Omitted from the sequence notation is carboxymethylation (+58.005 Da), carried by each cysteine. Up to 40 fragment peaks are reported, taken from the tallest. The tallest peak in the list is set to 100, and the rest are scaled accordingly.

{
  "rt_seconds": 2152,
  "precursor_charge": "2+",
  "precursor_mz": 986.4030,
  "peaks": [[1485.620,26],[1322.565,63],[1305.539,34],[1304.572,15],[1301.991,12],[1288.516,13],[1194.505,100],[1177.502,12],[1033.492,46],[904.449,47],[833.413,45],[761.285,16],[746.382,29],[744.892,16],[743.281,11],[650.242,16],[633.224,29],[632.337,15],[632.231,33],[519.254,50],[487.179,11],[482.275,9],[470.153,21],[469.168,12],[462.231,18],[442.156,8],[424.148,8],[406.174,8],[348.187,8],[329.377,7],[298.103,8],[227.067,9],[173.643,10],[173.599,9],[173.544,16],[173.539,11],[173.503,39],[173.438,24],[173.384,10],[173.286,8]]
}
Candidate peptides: {"EDAGNYQCEASNLGNSNK": "99%"}
Molecular formula: C77H118N24O35S | Precursor mass error: +0.1 ppm | Explained intensity: 68% | Bond coverage: 11 of 17
Fragment assignments: y3 = 348.187; y4 = 462.231; y5 = 519.254; y6 = 632.337; y7 = 746.382; y8 = 833.413; y9 = 904.449; y10 = 1033.492; y11 = 1194.505; y12 = 1322.565; y13 = 1485.620; b5 = 487.179; b6 = 650.242; y12-NH3 = 1305.539; b2-H2O = 227.067; b3-H2O = 298.103; b5-H2O = 469.168; b5-NH3 = 470.153; b6-H2O = 632.231; NYQ internal = 406.174

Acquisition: Taxonomy: Sus scrofa. Sample conditions: material: vocal fold; treatment: decellularized. Peptides were produced with trypsin as the protease. Acquired on Orbitrap Fusion.